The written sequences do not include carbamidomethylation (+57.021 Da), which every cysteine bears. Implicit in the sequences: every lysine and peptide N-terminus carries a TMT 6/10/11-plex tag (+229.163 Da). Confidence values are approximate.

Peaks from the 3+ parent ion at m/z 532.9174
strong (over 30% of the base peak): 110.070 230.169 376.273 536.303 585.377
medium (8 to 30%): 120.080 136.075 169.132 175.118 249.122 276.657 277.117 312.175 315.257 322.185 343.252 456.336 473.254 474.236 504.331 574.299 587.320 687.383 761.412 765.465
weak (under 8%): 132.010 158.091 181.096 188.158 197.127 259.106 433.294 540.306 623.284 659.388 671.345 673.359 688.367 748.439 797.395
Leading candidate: RNGMMEPDDFR
Assignment confidence: good, 90%
Formula: C63[13C]4H106N19[15N]O21S2; Precursor error: -5.2 ppm
Annotation:
175.118	y1 +R
322.185	y2 +F
688.367	b4
158.091	y1-NH3
540.306	b3-NH3
671.345	b4-NH3
120.080	Imm-F
230.169	intact tag

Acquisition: Digestion of the proteins employed trypsin. Fragmentation technique: HCD.